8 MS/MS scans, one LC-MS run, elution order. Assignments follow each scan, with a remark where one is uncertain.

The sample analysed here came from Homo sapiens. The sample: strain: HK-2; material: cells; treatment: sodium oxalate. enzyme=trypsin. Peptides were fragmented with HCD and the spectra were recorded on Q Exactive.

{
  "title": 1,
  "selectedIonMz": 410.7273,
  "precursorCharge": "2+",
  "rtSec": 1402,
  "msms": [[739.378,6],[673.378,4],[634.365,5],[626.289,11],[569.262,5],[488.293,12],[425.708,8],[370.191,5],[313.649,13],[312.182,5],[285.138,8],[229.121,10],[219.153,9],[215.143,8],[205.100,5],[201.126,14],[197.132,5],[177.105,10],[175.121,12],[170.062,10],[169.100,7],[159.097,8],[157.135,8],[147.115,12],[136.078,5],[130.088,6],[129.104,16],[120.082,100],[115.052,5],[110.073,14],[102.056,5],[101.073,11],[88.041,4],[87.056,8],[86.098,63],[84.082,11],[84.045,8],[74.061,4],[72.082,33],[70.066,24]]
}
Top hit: FGQPPFK - 0.45
Fragment assignments: [(70.066, "imm. P"), (84.045, "imm. Q-17"), (84.082, "imm. K-17"), (120.082, "imm. F"), (129.104, "y1-18"), (130.088, "y1-17"), (147.115, "y1"), (177.105, "a2"), (205.100, "b2"), (488.293, "y4"), (673.378, "y6")]

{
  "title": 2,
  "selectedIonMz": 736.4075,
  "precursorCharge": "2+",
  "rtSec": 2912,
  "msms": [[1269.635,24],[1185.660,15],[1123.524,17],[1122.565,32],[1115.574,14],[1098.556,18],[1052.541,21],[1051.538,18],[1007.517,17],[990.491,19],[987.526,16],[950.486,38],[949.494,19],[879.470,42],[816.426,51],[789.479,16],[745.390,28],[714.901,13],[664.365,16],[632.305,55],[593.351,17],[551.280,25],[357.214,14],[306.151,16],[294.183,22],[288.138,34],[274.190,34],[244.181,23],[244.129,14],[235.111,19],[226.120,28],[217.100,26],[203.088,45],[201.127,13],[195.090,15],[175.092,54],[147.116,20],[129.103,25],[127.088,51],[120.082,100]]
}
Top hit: GSVIQK(carb)ALGGEDVR - 0.90
Modified residues: carbamylation on K6 | Explained intensity: 27% | Bond coverage: 8 of 13
Fragment assignments: [(226.120, "b3-18"), (244.129, "b3"), (274.190, "y2"), (357.214, "b4"), (632.305, "y6"), (664.365, "y12^2"), (745.390, "y7"), (816.426, "y8"), (987.526, "y9"), (1098.556, "y10-17"), (1115.574, "y10")]

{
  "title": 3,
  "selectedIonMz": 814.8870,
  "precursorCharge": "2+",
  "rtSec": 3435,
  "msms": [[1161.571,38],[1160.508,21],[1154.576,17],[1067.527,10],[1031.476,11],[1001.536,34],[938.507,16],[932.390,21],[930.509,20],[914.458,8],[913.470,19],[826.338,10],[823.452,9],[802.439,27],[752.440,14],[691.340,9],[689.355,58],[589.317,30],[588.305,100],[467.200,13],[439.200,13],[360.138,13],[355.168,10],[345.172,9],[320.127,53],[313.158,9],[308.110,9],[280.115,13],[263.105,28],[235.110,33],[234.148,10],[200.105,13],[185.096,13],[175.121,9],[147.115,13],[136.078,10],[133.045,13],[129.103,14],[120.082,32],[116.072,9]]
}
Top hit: DVEMSEDAYTVLTR - 0.85
Modified residues: none | Explained intensity: 9% | Bond coverage: 5 of 13
Fragment assignments: [(136.078, "imm. Y"), (175.121, "y1"), (752.440, "y6"), (938.507, "y8"), (1067.527, "y9"), (1154.576, "y10")]

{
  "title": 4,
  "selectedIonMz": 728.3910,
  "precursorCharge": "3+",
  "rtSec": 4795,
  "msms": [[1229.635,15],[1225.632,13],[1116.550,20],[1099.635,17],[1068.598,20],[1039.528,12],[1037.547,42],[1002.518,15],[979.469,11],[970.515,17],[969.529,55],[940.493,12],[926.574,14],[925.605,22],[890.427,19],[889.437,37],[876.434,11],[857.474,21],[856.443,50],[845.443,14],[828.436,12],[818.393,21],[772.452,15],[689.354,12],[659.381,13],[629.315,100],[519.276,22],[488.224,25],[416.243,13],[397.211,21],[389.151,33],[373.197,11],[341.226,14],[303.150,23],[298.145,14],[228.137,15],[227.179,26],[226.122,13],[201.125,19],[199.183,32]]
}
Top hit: MK(carb)LPQFGISTPGSDLHVNAK - 0.20; alternatively (carb)-MKLPQFGISTPGSDLHVNAK - 0.15
Fragment assignments under the best match: [(201.125, "y2-17"), (303.150, "b2"), (519.276, "y10^2"), (845.443, "b7"), (940.493, "y9"), (1037.547, "y10"), (1225.632, "y12")]

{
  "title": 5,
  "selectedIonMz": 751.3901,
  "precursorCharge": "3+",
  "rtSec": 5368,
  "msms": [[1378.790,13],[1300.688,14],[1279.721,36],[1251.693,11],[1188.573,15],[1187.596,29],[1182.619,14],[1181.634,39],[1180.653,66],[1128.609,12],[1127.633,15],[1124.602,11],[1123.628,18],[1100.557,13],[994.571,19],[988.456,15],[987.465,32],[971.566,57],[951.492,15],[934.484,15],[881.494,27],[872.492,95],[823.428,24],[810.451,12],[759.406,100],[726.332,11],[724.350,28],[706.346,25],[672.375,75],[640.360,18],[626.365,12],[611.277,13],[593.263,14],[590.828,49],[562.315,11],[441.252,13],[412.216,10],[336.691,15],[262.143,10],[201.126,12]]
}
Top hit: no confident match

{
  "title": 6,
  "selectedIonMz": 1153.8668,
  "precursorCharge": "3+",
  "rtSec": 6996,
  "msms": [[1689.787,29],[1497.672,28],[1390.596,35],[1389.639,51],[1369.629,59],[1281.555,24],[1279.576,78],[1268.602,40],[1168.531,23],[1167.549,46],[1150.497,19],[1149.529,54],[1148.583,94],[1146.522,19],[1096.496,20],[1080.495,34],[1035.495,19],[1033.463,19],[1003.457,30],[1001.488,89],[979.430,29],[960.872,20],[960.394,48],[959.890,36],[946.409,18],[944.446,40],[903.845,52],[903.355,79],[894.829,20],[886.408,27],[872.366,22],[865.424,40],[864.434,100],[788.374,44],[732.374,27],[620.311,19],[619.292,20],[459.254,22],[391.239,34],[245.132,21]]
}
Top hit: GADPFKGDPFQN(deam)DPFAEQQTTSTDPFGGDPFK - 0.50; alternatively GADPFKGDPFQ(deam)NDPFAEQQTTSTDPFGGDPFK - 0.05; alternatively GADPFKGDPFQNDPFAEQQTTSTDPFGGDPFK picked at isotope +1 - 0.05
Fragment assignments under the best match: [(391.239, "y3"), (620.311, "y6"), (788.374, "b8"), (864.434, "y8"), (1035.495, "y19^2"), (1080.495, "y10"), (1096.496, "b20^2"), (1149.529, "y11-18"), (1150.497, "y21^2"), (1167.549, "y11"), (1268.602, "y12"), (1279.576, "y23-17^2"), (1369.629, "y13"), (1390.596, "b13"), (1497.672, "y14")]

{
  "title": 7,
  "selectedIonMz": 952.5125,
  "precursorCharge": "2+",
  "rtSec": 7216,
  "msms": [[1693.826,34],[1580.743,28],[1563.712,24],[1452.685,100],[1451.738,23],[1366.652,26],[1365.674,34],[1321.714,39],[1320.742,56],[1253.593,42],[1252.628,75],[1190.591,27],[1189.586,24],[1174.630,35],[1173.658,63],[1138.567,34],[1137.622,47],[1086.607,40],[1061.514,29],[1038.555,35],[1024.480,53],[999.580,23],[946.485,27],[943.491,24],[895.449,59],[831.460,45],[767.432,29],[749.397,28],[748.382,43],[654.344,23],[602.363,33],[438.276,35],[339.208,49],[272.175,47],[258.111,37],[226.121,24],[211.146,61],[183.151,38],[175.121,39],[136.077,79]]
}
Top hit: IPLQSLDLEFGSGFQPR - 0.98
Modified residues: none | Explained intensity: 38% | Bond coverage: 10 of 16
Fragment assignments: [(175.121, "y1"), (183.151, "a2"), (211.146, "b2"), (272.175, "y2"), (654.344, "int(PLQSLD)"), (748.382, "y7"), (767.432, "b7"), (895.449, "y8"), (943.491, "precursor-18^2"), (1024.480, "y9"), (1365.674, "y12"), (1452.685, "y13"), (1580.743, "y14"), (1693.826, "y15")]

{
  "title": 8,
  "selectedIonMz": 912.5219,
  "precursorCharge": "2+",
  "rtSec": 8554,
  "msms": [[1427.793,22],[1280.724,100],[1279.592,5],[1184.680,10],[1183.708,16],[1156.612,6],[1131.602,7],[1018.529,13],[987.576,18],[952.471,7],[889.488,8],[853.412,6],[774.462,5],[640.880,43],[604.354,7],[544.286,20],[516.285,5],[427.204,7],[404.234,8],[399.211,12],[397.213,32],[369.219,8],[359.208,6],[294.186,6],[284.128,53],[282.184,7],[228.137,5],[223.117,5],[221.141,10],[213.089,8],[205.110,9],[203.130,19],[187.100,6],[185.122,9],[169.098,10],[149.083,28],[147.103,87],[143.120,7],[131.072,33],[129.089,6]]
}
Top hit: DPALFPPVPLFTAVPSR - 0.80
Fragment assignments: [(169.098, "int(PA)"), (213.089, "b2"), (282.184, "int(PAL)"), (284.128, "b3"), (294.186, "int(PPV)"), (359.208, "y3"), (369.219, "a4"), (397.213, "b4"), (516.285, "a5"), (544.286, "b5"), (640.880, "y12^2"), (987.576, "y9"), (1183.708, "y11")]